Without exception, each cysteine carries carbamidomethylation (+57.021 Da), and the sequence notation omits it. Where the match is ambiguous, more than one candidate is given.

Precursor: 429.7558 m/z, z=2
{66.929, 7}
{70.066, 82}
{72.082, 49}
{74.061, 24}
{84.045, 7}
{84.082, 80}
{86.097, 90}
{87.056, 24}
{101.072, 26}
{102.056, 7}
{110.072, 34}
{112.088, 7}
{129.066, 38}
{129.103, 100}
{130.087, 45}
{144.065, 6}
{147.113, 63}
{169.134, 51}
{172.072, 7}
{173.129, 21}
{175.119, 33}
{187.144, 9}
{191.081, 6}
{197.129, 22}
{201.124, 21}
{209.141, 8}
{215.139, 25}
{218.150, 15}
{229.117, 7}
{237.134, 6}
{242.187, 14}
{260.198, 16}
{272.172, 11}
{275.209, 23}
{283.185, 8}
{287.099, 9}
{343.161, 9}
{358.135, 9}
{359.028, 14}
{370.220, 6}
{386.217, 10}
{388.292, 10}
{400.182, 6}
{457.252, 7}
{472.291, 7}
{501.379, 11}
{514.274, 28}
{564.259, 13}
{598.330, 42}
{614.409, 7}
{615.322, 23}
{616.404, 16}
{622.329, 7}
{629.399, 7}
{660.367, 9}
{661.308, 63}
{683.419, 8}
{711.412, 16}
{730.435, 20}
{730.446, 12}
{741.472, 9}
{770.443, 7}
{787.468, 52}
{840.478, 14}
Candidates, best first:
1. AGNDLLKK (prob. 99%)
Elemental formula: C37H67N11O12 | Theoretical neutral mass: 857.4971 Da | Backbone bonds with an ion: 7 of 7 | Protein: Antitoxin (SRIMR7_13220, A0ABY3YYJ5) | Residues: 31-38 | Neutral mass: 857.497 Da | Stretches of unproven order: none
What each peak is: 84.082 immonium K-NH3 | 86.097 immonium L/I | 87.056 immonium N | 101.072 a2 | 129.066 b2 | 129.103 y1-H2O | 130.087 y1-NH3 | 147.113 y1 | 275.209 y2 | 287.099 internal GND | 343.161 internal NDL | 358.135 b4 | 388.292 y3 | 400.182 internal GNDL | 501.379 y4 | 616.404 y5 | 730.446 y6 | 770.443 y7-NH3 | 787.468 y7

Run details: This one is from Streptomyces rimosus subsp. rimosus. Peptides were generated by digestion with trypsin. Instrument for these spectra: Q Exactive HF. Fragments with a clear isotope pattern were recalculated as singly charged ions.